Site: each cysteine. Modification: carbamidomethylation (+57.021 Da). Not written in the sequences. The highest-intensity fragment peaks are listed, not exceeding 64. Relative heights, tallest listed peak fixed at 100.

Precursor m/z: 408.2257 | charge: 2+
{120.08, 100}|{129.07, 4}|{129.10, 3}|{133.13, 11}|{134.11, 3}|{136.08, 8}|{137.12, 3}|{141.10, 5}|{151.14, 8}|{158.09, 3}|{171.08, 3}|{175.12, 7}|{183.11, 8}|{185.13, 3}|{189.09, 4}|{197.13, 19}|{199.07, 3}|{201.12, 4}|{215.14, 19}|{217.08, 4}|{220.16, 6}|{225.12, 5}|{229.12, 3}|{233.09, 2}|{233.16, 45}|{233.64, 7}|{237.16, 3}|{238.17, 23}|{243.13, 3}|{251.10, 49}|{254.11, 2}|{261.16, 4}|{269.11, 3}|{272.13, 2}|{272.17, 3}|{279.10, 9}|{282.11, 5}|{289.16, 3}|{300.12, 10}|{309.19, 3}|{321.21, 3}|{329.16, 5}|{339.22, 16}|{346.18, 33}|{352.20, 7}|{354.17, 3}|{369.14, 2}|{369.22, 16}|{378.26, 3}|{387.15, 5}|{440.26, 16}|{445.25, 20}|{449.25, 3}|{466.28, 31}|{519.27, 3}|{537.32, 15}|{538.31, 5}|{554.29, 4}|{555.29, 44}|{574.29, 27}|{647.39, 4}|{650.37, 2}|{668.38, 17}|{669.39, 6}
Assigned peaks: 120.08 immonium F | 133.13 y1-H2O | 134.11 y1-NH3 | 151.14 y1 | 171.08 internal-TS-H2O | 189.09 internal-TS | 199.07 internal-DT-H2O | 201.12 internal-ID-CO | 217.08 internal-DT | 220.16 y2-H2O | 229.12 internal-ID | 233.16 a2 | 238.17 y2 | 261.16 b2 | 321.21 y3-H2O | 339.22 y3 | 440.26 y4 | 555.29 y5 | 650.37 y6-H2O | 668.38 y6
First choice: FIDTTSK[Label:2H(4)] (prob. 0.99)
Error: -0.7 ppm; Matched intensity: 45%; Backbone bonds with an ion: 6 of 6; Precursor neutral mass: 814.437 Da

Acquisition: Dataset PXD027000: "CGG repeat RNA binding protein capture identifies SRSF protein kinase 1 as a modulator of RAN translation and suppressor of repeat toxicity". The analysed material came from Homo sapiens. The study captures proteins bound to CGG repeat RNA inside cells to find regulators of repeat-associated non-AUG (RAN) translation in FXTAS. HEK293T cells were SILAC-labelled, with light cells expressing a PP7-tagged AUG-nLuc control RNA, medium cells a CGG100 repeat RNA and heavy cells a GGGGCC70 repeat RNA. Tagged RNAs were pulled down via FLAG-tagged PP7 coat protein under basal conditions or after thapsigargin-induced stress, in two independent experiments. The sample: strain: HEK293T; material: cells; extract: FLAG pull-down of PP7-tagged RNA. The proteins were cleaved with trypsin. Instrument: Orbitrap Fusion, HCD.